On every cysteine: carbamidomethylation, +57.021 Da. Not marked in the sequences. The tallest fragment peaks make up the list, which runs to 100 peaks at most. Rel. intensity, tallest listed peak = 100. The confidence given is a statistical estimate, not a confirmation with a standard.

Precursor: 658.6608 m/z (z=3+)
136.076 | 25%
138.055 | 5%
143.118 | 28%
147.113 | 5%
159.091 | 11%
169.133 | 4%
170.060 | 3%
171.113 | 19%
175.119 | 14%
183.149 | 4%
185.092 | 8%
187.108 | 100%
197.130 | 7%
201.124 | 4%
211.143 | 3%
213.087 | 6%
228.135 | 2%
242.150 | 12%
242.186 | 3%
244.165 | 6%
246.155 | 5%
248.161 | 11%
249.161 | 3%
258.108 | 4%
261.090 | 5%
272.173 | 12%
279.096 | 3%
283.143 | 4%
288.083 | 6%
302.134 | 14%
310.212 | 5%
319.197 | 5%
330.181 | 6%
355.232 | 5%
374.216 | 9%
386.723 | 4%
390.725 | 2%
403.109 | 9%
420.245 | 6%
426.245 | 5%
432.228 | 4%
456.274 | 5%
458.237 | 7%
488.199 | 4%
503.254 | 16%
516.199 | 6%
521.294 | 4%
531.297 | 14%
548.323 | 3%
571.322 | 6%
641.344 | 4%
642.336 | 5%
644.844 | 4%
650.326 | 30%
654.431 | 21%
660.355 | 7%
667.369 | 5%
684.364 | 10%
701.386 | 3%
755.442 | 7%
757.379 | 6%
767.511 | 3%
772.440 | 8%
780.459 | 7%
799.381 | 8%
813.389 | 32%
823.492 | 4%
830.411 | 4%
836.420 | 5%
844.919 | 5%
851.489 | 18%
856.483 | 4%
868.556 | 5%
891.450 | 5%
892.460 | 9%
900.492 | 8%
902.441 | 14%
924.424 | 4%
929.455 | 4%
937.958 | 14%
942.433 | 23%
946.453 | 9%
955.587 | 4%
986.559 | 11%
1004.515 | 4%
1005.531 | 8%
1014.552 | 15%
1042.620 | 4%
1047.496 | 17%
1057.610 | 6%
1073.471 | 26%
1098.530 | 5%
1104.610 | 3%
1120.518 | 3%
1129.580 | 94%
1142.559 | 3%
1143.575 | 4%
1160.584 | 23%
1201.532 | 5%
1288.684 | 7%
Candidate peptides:
- VADGDDLKLTFDYTTATK	0.99
Calculated mass: 1972.9630 Da
Mass error: -1.2 ppm
Explained intensity: 24%
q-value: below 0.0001
Protein: Phosphate-binding protein (pstS, Q0RBM6)
Fragment annotation: y1 (147.113), y2 (248.161), y3 (319.197), y4 (420.245), y5 (521.294), y6 (684.364), y7 (799.381), y8 (946.453), y9 (1047.496), y10 (1160.584), y11 (1288.684), y11++ (644.844), y12++ (701.386), y15++ (844.919), y16++ (902.441), y17++ (937.958), b2 (171.113), y10-H2O (1142.559), y15-NH3++ (836.420), a2 (143.118), internal DGD (288.083), internal DGDD (403.109), imm Y (136.076)

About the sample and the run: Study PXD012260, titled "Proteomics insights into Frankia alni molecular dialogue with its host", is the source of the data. The sample material stems from Frankia alni ACN14a. Sample details: strain: ACN14a. Digested with trypsin. Data were collected on Q Exactive.